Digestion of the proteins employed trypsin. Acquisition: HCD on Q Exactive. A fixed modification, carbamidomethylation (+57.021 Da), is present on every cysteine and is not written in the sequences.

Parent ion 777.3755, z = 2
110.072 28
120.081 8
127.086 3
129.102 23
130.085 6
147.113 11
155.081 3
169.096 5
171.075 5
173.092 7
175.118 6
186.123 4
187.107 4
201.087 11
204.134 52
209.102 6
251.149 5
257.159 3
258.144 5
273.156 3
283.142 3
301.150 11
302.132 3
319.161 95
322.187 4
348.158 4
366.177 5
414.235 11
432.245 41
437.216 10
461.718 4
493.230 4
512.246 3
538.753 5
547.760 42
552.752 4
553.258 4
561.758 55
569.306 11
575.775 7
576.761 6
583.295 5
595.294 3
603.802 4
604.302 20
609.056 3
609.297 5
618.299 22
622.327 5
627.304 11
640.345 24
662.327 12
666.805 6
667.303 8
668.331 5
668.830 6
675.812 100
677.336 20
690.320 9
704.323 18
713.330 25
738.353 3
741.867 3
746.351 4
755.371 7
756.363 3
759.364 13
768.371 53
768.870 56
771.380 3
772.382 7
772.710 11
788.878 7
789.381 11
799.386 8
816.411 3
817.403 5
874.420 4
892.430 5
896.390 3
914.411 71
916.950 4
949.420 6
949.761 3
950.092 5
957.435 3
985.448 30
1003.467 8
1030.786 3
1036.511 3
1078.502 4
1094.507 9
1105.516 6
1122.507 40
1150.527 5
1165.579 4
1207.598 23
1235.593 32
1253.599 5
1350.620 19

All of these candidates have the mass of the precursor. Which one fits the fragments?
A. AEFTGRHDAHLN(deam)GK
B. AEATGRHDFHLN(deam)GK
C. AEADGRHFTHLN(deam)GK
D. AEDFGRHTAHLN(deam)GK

A.

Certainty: 99%
Marked peaks:
Imm-H	110.072
Imm-F	120.081
y(1)-18	129.102
y(1)-17	130.085
y(1)	147.113
a(2)	173.092
y(2)-18	186.123
y(2)-17	187.107
b(2)	201.087
y(2)	204.134
internal AH	209.102
internal HL	251.149
y(3)-18	301.150
y(3)-17	302.132
y(3)	319.161
internal AHL	322.187
b(3)	348.158
internal HLN(deam)	366.177
y(4)-18	414.235
y(4)	432.245
internal DAHL	437.216
b(9)(2+)	493.230
b(10)-18(2+)	552.752
b(10)-18(2+)+i	553.258
b(10)(2+)	561.758
y(5)	569.306
y(11)-17(2+)	595.294
y(11)(2+)	603.802
b(11)-18(2+)	609.297
b(11)(2+)	618.299
y(6)	640.345
b(6)	662.327
b(12)-18(2+)	666.805
b(12)-17(2+)	667.303
y(12)-18(2+)	668.331
y(12)-17(2+)	668.830
b(12)(2+)	675.812
y(12)(2+)	677.336
b(13)(2+)	704.323
y(13)(2+)	741.867
y(7)	755.371
precursor-18(2+)	768.371
precursor-17(2+)	768.870
b(7)	799.386
y(8)-18	874.420
y(8)	892.430
b(8)	914.411
b(9)	985.448
a(10)	1094.507
b(10)	1122.507
a(11)	1207.598
b(11)	1235.593
b(12)	1350.620